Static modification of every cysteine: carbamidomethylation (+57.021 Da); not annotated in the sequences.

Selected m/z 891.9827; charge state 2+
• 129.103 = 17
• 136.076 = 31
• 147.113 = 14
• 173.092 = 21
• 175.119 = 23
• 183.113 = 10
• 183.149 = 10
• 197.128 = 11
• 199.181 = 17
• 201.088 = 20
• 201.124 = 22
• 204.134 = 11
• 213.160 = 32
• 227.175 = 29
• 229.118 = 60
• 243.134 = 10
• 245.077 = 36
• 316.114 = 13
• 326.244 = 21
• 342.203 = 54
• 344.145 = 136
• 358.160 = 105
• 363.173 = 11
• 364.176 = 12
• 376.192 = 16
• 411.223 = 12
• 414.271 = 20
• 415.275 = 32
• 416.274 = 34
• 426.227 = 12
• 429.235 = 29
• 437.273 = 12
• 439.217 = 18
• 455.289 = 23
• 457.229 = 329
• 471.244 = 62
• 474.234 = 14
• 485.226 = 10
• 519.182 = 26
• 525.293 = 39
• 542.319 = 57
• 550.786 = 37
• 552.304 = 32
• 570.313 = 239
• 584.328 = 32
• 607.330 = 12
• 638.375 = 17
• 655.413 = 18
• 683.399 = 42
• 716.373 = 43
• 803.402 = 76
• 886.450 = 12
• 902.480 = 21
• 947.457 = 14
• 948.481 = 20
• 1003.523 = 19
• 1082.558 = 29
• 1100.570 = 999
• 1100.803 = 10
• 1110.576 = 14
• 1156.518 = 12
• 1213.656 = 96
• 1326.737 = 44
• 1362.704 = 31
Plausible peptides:
1. IDEVLIPTVSPSGVSNR 99%
Chemical formula: C77H131N21O27 | Calculated mass: 1781.9523 Da | Matched intensity: 81% | Bond coverage: 11 of 16 | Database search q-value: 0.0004 | Protein match: FAS1 domain-containing protein (PSYICH_LOCUS11310, A0A9P0D619) | Species: Psylliodes chrysocephalus | Measured neutral mass: 1781.951 Da | Order not shown by the fragments: I1-D2, P11-V14, S15-N16
Matched peaks:
• 129.103 = 17 ?
• 136.076 = 31 ?
• 147.113 = 14 ?
• 173.092 = 21 ?
• 175.119 = 23 y1
• 183.113 = 10 ?
• 183.149 = 10 ?
• 197.128 = 11 ?
• 199.181 = 17 int LI-CO
• 201.088 = 20 ?
• 201.124 = 22 a2
• 204.134 = 11 ?
• 213.160 = 32 int VL
• 227.175 = 29 int LI
• 229.118 = 60 b2
• 243.134 = 10 ?
• 245.077 = 36 int DE
• 316.114 = 13 ?
• 326.244 = 21 int VLI
• 342.203 = 54 int EVL
• 344.145 = 136 int DEV
• 358.160 = 105 b3
• 363.173 = 11 ?
• 364.176 = 12 ?
• 376.192 = 16 y3
• 411.223 = 12 ?
• 414.271 = 20 ?
• 415.275 = 32 ?
• 416.274 = 34 ?
• 426.227 = 12 ?
• 429.235 = 29 a4
• 437.273 = 12 ?
• 439.217 = 18 b4-H2O
• 455.289 = 23 int EVLI
• 457.229 = 329 b4
• 471.244 = 62 ?
• 474.234 = 14 ?
• 485.226 = 10 ?
• 519.182 = 26 ?
• 525.293 = 39 ?
• 542.319 = 57 a5
• 550.786 = 37 y11++
• 552.304 = 32 b5-H2O
• 570.313 = 239 b5
• 584.328 = 32 ?
• 607.330 = 12 y12++
• 638.375 = 17 ?
• 655.413 = 18 ?
• 683.399 = 42 b6
• 716.373 = 43 y7
• 803.402 = 76 y8
• 886.450 = 12 ?
• 902.480 = 21 y9
• 947.457 = 14 ?
• 948.481 = 20 ?
• 1003.523 = 19 y10
• 1082.558 = 29 y11-H2O
• 1100.570 = 999 y11
• 1100.803 = 10 ?
• 1110.576 = 14 ?
• 1156.518 = 12 ?
• 1213.656 = 96 y12
• 1326.737 = 44 y13
• 1362.704 = 31 ?

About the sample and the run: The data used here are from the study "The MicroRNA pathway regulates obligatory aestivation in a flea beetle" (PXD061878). The sample under study is from Psylliodes chrysocephalus. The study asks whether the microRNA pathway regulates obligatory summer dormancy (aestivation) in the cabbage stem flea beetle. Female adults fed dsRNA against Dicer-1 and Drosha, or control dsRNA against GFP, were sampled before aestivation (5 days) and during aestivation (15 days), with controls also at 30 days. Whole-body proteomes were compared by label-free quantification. Conditions of this sample: material: whole body, adult females (pool of 4). The peptides come from proteins digested with trypsin. The mass spectrometer used was Q Exactive, with HCD as the fragmentation method.